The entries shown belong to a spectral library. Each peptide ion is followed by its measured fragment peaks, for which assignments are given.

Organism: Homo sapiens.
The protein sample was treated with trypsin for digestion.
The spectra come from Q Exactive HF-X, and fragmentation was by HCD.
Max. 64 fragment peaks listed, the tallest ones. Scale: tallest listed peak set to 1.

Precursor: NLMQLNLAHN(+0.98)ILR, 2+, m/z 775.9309
101.071:0.051 imm. Q
104.053:0.271 imm. M
126.055:0.093
136.077:0.035
138.055:0.085
149.075:0.032
155.118:0.037
175.119:0.283 y1+
183.112:0.070
200.140:1.000 a2+
204.087:0.079
228.111:0.057
228.135:0.718 b2+
260.106:0.177 int MQ
262.152:0.050
288.119:0.052
288.203:0.094 y2+
296.198:0.034
301.301:0.133
318.933:0.033
339.164:0.037
359.176:0.334 b3+
366.175:0.037
373.187:0.069
385.254:0.083
401.289:0.169 y3+
470.209:0.033 b4-NH3+
487.233:0.106 b4+
516.314:0.093 y4+
587.841:0.084
588.333:0.099 y10-NH3++
596.849:0.063 y10++
600.317:0.112 b5+
606.737:0.040
644.849:0.041
652.392:0.058
653.373:0.230 y5+
662.370:0.287 y11++
688.349:0.042
702.853:0.042
723.419:0.043
723.901:0.062
724.415:0.339 y6+
727.350:0.067
742.352:0.058
751.366:0.070
751.858:0.098
757.351:0.115
766.362:0.108
767.404:0.109 prec-NH3++
836.507:0.037
837.502:0.198 y7+
838.493:0.048
934.505:0.051 y8-NH3+
950.553:0.108
951.541:0.507 y8+
1063.636:0.098
1064.626:0.471 y9+
1065.616:0.128
1174.663:0.046
1175.656:0.092 y10-NH3+
1191.692:0.054
1192.691:0.301 y10+
1323.728:0.258 y11+
P(correct): 99%

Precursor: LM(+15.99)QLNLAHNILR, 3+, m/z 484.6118
110.072:0.233 imm. H
124.643:0.051
136.511:0.051
169.134:0.122
175.120:0.242 y1+
180.102:1.000
192.498:0.047
197.129:0.216 b2-CH4SO+
214.156:0.108 int QL-CO
228.136:0.080 int LN
242.149:0.068 int QL
244.100:0.093
261.128:0.115 b2+
276.102:0.096 int M(+15.99)Q
301.299:0.274
325.190:0.068 b3-CH4SO+
326.699:0.151 y5++
331.420:0.055
339.168:0.148
362.218:0.156 y6++
418.762:0.079 y7++
423.750:0.077
425.582:0.087
425.797:0.067
438.746:0.077
453.732:0.073
466.237:0.076
467.221:0.061
472.718:0.070
475.781:0.161 y8++
515.333:0.314 y4+
532.321:0.166 y9++
587.346:0.168
587.847:0.365 y10-NH3++
596.354:0.100 y10++
629.366:0.062
652.394:0.388 y5+
669.873:0.112 y11++
723.437:0.345 y6+
836.502:0.117 y7+
950.552:0.224 y8+
1063.642:0.092 y9+
P(correct): 99%

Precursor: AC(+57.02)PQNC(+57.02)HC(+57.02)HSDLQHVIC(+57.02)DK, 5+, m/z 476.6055
110.072:1.000 imm. H
115.087:0.506
126.056:0.076
129.103:0.424 y1-H2O+
130.087:0.137 y1-NH3+
133.044:0.227 imm. C(cam)
136.076:0.097
141.103:0.124
147.114:0.264 y1+
175.120:0.259
198.022:0.074
204.080:0.323 a2+
214.635:0.423
215.050:0.417
226.120:0.236
228.146:0.093
232.076:0.417 b2+
251.104:0.895
262.141:0.173 y2+
279.100:0.137
301.315:0.144
331.210:0.973
386.196:0.316 y6++
393.219:0.156
422.171:0.268 y3+
428.262:0.437
444.295:0.342
456.717:0.201
458.756:0.105
478.239:0.139
494.772:0.079
505.536:0.107
505.879:0.134
529.231:0.076
533.733:0.135
535.255:0.532 y4+
537.737:0.469
537.987:0.419
538.479:0.092
553.784:0.095
554.038:0.092
568.706:0.353
571.796:0.154
587.355:0.110
608.619:0.344
625.250:0.204
633.757:0.123
634.333:0.273 y5+
635.329:0.082
637.322:0.097
641.611:0.103 y15+++
641.944:0.182 y15+++ M+1
646.312:0.143
646.648:0.293
651.988:0.077
672.946:0.100
674.386:0.626
676.316:0.073
678.619:0.175
679.631:0.078
689.276:0.342
757.801:0.102
771.382:0.180 y6+
1088.357:0.085
P(correct): 99%